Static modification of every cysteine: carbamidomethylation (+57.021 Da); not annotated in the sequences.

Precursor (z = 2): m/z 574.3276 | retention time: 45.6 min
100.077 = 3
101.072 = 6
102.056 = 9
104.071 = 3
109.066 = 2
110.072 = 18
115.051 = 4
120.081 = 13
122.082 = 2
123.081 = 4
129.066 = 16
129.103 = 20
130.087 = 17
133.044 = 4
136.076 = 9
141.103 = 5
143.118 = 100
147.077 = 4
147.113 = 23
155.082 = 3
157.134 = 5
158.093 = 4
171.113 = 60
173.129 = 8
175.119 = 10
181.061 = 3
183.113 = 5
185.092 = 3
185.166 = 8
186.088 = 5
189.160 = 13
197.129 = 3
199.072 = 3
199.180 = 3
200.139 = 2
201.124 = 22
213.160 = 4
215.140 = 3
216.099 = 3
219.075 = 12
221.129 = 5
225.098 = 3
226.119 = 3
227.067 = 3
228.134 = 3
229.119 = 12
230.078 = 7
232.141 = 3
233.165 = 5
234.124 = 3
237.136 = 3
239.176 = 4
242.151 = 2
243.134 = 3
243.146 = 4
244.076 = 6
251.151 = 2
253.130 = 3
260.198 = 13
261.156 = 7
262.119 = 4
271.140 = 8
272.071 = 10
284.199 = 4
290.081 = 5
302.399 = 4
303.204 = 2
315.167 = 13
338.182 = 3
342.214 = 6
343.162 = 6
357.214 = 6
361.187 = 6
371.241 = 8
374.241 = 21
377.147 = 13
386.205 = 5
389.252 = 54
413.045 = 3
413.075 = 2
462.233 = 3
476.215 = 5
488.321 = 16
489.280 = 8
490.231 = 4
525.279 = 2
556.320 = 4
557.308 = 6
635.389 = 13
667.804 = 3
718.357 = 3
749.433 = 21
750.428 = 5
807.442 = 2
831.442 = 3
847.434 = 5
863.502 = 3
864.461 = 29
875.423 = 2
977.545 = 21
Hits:
1. AVIDNFVK(gg)K (confidence 0.98)
Elemental formula: C52H86N14O15
Precursor error: +0.8 ppm
Matched intensity: 58%
Bond coverage: 7 of 8
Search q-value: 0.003
Labelled peaks:
Imm-F	120.081
y1-H2O	129.103
y1-NH3	130.087
a2	143.118
y1	147.113
b2	171.113
internal-VI-CO	185.166
internal-ID-CO	201.124
internal-VI	213.160
internal-ID	229.119
internal-DN	230.078
internal-NF-CO	234.124
internal-NF	262.119
b3	284.199
internal-VK(gg)	342.214
internal-IDN	343.162
internal-NFV	361.187
y2-H2O	371.241
internal-DNF	377.147
y2	389.252
internal-DNFV	476.215
y3	488.321
y7^2	489.280
internal-IDNF	490.231
y4	635.389
y5	749.433
y6-NH3	847.434
y6	864.461
y7	977.545

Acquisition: Species: Homo sapiens. Conditions of this sample: strain: U2OS; material: cells; treatment: MG132 (proteasome inhibitor); dose: 10 µM; time: 4 h; medium: DMEM with 10% fetal bovine serum; extract: diGly (K-ε-GG) antibody enrichment; fraction: pool P1. Digest: trypsin. Spectra from Q Exactive, fragmentation method HCD.